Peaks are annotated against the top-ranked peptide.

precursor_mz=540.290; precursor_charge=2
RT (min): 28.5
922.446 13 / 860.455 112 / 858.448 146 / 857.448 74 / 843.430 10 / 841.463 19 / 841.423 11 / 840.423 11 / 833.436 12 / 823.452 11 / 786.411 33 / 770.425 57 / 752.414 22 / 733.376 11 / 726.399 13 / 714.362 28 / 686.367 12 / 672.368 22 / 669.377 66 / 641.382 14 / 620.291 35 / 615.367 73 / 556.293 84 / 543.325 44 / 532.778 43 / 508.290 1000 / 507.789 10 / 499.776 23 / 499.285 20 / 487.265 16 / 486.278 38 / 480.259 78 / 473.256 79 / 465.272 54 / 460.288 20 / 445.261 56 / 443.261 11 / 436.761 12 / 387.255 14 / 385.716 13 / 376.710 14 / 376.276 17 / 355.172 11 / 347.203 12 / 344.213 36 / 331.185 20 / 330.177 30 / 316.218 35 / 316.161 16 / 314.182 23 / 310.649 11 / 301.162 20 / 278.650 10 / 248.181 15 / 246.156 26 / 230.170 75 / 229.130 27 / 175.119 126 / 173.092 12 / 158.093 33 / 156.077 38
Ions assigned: 175.12 y1+ +R, 246.16 y2+ +A, 347.20 y3+ +T, 460.29 y4+ +I, 344.21 b1+ +[+229.1629]-N, 473.26 b2+ +E, 620.29 b3+ +M[+15.9949], 733.38 b4+ +I, 158.09 y1-NH3+, 229.13 y2-NH3+, 330.18 y3-NH3+, 443.26 y4-NH3+, 543.33 y5-CH4SO+, 672.37 y6-CH4SO+, 556.29 b3-CH4SO+, 669.38 b4-CH4SO+, 770.43 b5-CH4SO+, 841.46 b6-CH4SO+, 316.22 a1+, 445.26 a2+, 508.29 parent-CH4SO++, 230.17 tag ion
Possible identities: {"[+229.1629]-NEM[+15.9949]ITAR": "99%"}
Modified residues: a TMT 6/10/11-plex tag on the N-terminus and oxidation on M3
Monoisotopic mass: 1078.5644 Da
Share of listed intensity explained: 63%
Bonds covered: 6 of 6
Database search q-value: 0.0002
Neutral mass: 1078.565 Da
Order not fixed by the main ion series: none

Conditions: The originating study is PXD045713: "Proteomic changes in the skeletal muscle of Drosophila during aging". This one is from Drosophila melanogaster. Conditions of this sample: run type: fraction series; strain: w1118; material: thorax (skeletal muscle), male; mixed conditions: age 1 week and 8 weeks; fraction: 10. The proteins underwent trypsin digestion. Spectra were acquired by HCD fragmentation; the instrument was Orbitrap Fusion.